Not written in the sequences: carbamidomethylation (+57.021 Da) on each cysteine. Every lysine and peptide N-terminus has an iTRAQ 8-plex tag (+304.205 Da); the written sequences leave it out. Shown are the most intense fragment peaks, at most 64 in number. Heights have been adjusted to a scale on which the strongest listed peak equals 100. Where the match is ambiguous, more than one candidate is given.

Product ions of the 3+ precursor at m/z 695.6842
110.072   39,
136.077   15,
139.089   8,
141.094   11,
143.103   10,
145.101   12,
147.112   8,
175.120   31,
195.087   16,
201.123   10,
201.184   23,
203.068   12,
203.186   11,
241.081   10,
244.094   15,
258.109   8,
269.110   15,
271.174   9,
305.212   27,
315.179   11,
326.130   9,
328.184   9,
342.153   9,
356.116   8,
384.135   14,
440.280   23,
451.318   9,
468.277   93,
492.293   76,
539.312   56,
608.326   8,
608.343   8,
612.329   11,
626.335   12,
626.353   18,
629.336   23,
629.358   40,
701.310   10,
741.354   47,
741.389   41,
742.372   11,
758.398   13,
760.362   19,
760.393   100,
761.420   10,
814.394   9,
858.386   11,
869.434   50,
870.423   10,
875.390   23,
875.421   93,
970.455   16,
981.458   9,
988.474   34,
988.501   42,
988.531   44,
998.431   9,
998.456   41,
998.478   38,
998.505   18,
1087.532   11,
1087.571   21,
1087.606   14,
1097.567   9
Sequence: YASDQEVLDMHGFLR (confidence 0.99)
Modifications: only the fixed ones; Calculated monoisotopic mass: 2084.0304 Da; Share of listed intensity explained: 62%; Backbone bonds with an ion: 11 of 14; From protein: Promyelocytic leukemia (PML, A0ABI7YN18); Protein positions: 335-349; Taxon: Felis catus; Precursor neutral mass: 2084.031 Da; Residues the ladder does not order: D4-Q5, G12-L14
Ion assignments: [(760.39, "y6"), (468.28, "b1"), (875.42, "y7"), (492.29, "y4"), (539.31, "b2"), (869.43, "b5"), (988.50, "y8"), (629.36, "y5"), (110.07, "immonium H"), (998.48, "b6"), (175.12, "y1"), (305.21, "whole tag"), (440.28, "a1"), (1087.57, "y9"), (626.35, "b3"), (195.09, "internal HG"), (136.08, "immonium Y"), (244.09, "internal DQ"), (269.11, "internal MH"), (384.14, "internal DMH"), (203.07, "internal SD"), (858.39, "y7-NH3"), (612.33, "y5-NH3"), (315.18, "y5^2"), (328.18, "internal VLD"), (981.46, "b6-NH3"), (271.17, "y2-NH3"), (326.13, "internal MHG"), (258.11, "internal QE"), (608.34, "b3-H2O")]

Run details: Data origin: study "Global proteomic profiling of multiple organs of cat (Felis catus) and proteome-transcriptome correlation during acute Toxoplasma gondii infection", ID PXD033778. organism=Felis catus. Experimental condition: time: 7 days post-infection. Enzymatic digestion was performed using trypsin. Recorded on TripleTOF 5600.